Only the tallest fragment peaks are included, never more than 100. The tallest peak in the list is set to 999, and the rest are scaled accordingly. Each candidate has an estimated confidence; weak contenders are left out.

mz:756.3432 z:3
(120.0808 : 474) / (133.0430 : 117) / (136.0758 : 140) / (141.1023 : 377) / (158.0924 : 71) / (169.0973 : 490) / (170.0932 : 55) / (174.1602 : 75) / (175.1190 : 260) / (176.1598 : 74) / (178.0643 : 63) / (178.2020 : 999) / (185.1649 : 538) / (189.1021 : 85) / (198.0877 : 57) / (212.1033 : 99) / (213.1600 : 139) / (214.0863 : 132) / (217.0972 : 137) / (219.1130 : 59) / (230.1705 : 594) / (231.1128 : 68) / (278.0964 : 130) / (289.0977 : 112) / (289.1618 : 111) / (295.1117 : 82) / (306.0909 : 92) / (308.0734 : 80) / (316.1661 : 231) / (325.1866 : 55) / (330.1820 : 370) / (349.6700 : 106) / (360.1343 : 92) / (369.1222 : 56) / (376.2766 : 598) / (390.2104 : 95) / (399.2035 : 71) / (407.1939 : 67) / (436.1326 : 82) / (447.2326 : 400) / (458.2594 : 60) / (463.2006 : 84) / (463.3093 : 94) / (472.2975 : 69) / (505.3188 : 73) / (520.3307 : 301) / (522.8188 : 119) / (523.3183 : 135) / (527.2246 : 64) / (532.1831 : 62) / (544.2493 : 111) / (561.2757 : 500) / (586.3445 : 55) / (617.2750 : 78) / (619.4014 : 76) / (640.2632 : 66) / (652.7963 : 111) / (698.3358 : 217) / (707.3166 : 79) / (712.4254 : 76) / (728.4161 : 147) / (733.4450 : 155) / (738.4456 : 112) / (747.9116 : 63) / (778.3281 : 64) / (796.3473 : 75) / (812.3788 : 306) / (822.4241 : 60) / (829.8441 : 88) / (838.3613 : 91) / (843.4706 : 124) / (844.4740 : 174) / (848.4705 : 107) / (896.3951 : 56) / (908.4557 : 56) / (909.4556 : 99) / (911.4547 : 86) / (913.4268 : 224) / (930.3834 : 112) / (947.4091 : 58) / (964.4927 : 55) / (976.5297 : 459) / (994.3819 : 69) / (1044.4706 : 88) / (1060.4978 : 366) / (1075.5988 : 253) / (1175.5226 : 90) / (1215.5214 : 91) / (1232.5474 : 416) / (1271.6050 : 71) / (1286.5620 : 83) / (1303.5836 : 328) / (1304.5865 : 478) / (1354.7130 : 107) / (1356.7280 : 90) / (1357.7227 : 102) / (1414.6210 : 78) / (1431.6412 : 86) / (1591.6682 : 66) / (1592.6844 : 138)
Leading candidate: [+229.1629]-PAFMC[+57.0215]QAGDFTNHNGTGGR 0.90
PTMs: a TMT 6/10/11-plex tag on the N-terminus and carbamidomethylation on C5; Monoisotopic mass: 2266.0211 Da; Mass error: -5.9 ppm; Explained intensity: 37%; Bond coverage: 14 of 18; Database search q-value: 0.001; Organism: Mus musculus; Residues the ladder does not order: P1-M4
Explained peaks: 230.1705 (tag ion); 561.2757 (y6); 1304.5865 (y13 M+1); 120.0808 (F immonium); 1232.5474 (y12); 447.2326 (y5); 1060.4978 (y10); 1303.5836 (y13); 812.3788 (y8); 175.1190 (y1); 913.4268 (y9); 698.3358 (y7); 133.0430 (C(cam) immonium); 289.1618 (y3); 544.2493 (y6-NH3); 349.6700 (y7++); 390.2104 (y4); 360.1343 (internal-C[+57.0215]QA); 1215.5214 (y12-NH3); 1175.5226 (y11); 1431.6412 (y14); 1286.5620 (y13-NH3); 707.3166 (y14-H2O++); 1414.6210 (y14-NH3); 796.3473 (y15++); 158.0924 (y1-NH3); 1591.6682 (y15); 896.3951 (y9-NH3)

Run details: Taxon: Mus musculus. Recorded for this sample: run type: fraction series; material: liver; genotype: Hlcs floxed; time: 24 h fasted; tmt mix: eGFP-injected control and iCre-injected Hlcs liver knockout; fraction: 15. The peptides result from digestion with trypsin. Setup: Orbitrap Fusion Lumos, HCD.